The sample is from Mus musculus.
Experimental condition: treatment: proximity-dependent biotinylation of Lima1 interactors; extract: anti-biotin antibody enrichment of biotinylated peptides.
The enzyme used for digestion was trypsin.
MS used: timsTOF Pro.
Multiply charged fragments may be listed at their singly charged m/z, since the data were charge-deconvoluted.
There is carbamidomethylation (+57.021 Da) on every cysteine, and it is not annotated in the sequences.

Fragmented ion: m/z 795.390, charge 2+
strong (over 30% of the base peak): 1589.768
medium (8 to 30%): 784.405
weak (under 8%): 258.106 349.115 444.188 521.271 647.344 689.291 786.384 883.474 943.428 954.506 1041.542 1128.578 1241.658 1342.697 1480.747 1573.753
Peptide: SCTLSSAVHSQGVTR
Reliability: 0.99
Theoretical neutral mass: 1588.7628 Da; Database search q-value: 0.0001; Organism: Mus musculus; Measured neutral mass: 1588.765 Da; Termini: one end was not made by the enzyme
Peak identities:
mz,ion
349.115,b3
444.188,b4-18
521.271,y10(2+)
647.344,y6
689.291,b7-18
784.405,y7
786.384,precursor-18(2+)
883.474,y8
943.428,b9
954.506,y9
1041.542,y10
1128.578,y11
1241.658,y12
1342.697,y13
1589.768,precursor